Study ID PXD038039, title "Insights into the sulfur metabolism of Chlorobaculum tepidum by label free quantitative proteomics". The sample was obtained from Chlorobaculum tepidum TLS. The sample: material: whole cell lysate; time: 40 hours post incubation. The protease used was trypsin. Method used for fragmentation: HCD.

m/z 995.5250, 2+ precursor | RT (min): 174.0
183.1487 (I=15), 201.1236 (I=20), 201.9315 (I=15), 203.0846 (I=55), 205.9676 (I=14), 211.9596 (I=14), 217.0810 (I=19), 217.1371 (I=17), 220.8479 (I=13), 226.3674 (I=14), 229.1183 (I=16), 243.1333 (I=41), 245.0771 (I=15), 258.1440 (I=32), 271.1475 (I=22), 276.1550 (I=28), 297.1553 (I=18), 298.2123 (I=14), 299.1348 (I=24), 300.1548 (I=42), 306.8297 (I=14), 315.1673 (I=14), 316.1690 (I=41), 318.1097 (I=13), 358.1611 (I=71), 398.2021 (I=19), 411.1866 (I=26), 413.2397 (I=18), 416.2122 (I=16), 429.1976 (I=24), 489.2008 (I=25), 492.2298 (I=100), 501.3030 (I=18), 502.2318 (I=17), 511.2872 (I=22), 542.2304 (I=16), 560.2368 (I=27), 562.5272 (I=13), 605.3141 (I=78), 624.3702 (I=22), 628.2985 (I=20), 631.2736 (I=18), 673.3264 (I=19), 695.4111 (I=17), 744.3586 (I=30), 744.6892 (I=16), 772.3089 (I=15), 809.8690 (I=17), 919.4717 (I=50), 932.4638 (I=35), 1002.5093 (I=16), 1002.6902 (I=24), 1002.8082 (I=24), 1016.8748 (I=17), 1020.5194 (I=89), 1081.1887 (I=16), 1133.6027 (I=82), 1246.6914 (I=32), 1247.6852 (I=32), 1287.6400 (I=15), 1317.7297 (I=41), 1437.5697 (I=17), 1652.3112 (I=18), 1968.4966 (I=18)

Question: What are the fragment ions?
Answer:
* 492.2298 = y4
* 1020.5194 = y10
* 1133.6027 = y11
* 605.3141 = y5
* 358.1611 = internal LED
* 203.0846 = b2
* 919.4717 = y9
* 300.1548 = internal DIA
* 243.1333 = internal LE
* 1317.7297 = y13
* 316.1690 = b3
* 1247.6852 = y12 isotope
* 258.1440 = y2-H2O
* 1246.6914 = y12
* 744.3586 = b7
* 276.1550 = y2
* 560.2368 = b5
* 489.2008 = internal MLED
* 429.1976 = internal EDIA
* 201.1236 = internal TV
* 217.0810 = internal SE
* 673.3264 = b6
* 413.2397 = internal DIAI
* 1002.5093 = y10-H2O
* 229.1183 = internal DI
* 542.2304 = b5-H2O
* 245.0771 = internal ED
* 298.2123 = internal IAI
* 315.1673 = internal GGTV

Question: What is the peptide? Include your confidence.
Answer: AMLEDIAILTGGTVISEEK
How sure: 0.99